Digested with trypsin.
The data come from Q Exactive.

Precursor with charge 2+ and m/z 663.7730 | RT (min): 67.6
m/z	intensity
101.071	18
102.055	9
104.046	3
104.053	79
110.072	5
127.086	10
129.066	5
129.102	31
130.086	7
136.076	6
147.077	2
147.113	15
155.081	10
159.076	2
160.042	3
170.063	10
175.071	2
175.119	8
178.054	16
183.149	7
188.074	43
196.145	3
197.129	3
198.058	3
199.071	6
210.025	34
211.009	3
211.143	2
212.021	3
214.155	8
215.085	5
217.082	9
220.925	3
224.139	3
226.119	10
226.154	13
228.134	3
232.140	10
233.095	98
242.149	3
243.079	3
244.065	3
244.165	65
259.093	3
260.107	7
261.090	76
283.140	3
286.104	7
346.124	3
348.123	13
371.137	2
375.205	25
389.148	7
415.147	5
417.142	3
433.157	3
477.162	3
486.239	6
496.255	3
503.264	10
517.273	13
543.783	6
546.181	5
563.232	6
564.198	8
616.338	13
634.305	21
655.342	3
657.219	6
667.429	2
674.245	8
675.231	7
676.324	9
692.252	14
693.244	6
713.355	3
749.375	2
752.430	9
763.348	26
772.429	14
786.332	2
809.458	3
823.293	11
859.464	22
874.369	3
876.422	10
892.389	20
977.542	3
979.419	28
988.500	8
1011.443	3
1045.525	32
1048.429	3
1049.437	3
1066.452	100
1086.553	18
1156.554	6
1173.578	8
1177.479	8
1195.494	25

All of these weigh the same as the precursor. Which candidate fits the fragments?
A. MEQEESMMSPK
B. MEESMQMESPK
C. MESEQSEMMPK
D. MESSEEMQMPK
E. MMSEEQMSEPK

MESSEEMQMPK, labeled D.

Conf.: 99%
Peak annotations:
| m/z | ion |
|---|---|
| 147.11 | y_1 |
| 244.17 | y_2 |
| 375.21 | y_3 |
| 503.26 | y_4 |
| 634.31 | y_5 |
| 763.35 | y_6 |
| 892.39 | y_7 |
| 979.42 | y_8 |
| 1066.45 | y_9 |
| 1195.49 | y_10 |
| 261.09 | b_2 |
| 348.12 | b_3 |
| 564.20 | b_5 |
| 693.24 | b_6 |
| 129.10 | y_1-H2O |
| 130.09 | y_1-NH3 |
| 226.15 | y_2-H2O |
| 486.24 | y_4-NH3 |
| 1177.48 | y_10-H2O |
| 243.08 | b_2-H2O |
| 417.14 | b_4-H2O |
| 546.18 | b_5-H2O |
| 675.23 | b_6-H2O |
| 233.10 | a_2 |
| 147.08 | internal-SS-CO |
| 175.07 | internal-SS |
| 199.07 | internal-ES-H2O |
| 217.08 | internal-ES |
| 259.09 | internal-EE |
| 260.11 | internal-MQ |
| 346.12 | internal-SEE |
| 371.14 | internal-EMQ-H2O |
| 389.15 | internal-EMQ |
| 433.16 | internal-ESSE |
| 477.16 | internal-SEEM |
| 101.07 | imm. Q |
| 102.06 | imm. E |
| 104.05 | imm. M |
Likely co-fragmented peptide: GPQGESGVVGLDGR (2+, m/z 664.33): b_2 155.08, y_1 175.12, y_2 232.14, b_3 283.14, y_5 517.27, y_6 616.34, y_8 772.43, y_9 859.46, y_10 988.50, y_11 1045.53, y_12 1173.58